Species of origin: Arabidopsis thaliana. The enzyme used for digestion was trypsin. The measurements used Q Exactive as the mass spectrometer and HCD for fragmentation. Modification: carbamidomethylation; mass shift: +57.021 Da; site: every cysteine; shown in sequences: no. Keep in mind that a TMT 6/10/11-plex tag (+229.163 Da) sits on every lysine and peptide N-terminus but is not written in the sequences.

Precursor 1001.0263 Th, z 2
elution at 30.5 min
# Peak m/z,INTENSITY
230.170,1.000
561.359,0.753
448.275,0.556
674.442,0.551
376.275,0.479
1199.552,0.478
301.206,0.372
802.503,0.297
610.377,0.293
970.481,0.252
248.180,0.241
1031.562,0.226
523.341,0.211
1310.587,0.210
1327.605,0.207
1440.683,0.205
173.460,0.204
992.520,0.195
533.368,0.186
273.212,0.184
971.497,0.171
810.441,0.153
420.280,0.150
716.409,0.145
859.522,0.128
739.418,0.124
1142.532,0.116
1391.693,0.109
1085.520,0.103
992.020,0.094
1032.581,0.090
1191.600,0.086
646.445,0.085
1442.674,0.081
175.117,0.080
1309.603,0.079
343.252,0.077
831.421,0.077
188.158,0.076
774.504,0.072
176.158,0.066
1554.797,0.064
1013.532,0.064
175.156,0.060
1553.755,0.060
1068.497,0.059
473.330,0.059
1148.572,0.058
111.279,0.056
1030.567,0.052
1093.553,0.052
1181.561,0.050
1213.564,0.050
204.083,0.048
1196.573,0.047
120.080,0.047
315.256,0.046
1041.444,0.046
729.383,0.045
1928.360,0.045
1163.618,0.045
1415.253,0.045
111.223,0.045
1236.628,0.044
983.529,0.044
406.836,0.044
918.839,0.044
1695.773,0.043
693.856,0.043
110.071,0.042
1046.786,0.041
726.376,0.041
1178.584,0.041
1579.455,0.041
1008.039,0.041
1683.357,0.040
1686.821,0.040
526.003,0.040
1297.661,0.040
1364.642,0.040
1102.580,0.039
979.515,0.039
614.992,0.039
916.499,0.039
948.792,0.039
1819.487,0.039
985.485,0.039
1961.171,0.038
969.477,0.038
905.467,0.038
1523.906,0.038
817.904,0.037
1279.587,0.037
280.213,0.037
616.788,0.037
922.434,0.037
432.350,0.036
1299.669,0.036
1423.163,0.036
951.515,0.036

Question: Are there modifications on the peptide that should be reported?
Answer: No, none to report.

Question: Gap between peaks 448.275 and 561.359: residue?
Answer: The difference is 113.084, which corresponds to leucine or isoleucine (L/I), residue mass 113.084.

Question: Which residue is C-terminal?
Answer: It is lysine (K).

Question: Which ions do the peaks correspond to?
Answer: 376.28: y1, 523.34: y2, 610.38: y3, 739.42: y4, 810.44: y5, 970.48: y6, 1085.52: y7, 1142.53: y8, 1199.55: y9, 1327.61: y10, 1440.68: y11, 1553.76: y12, 301.21: b1, 448.28: b2, 561.36: b3, 674.44: b4, 802.50: b5, 859.52: b6, 1031.56: b8, 1191.60: b9, 1391.69: b11, 1068.50: y7-NH3, 1181.56: y9-H2O, 1309.60: y10-H2O, 1310.59: y10-NH3, 273.21: a1, 420.28: a2, 533.37: a3, 646.45: a4, 774.50: a5, 992.02: precursor-H2O++, 992.52: precursor-NH3++, 120.08: imm(F), 230.17: cleaved tag

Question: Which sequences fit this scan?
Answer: AFLLQGGDCAESFK
P(correct): 99%

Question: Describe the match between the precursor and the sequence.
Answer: Against the calculated m/z of 1001.0294, the error is -3.1 ppm.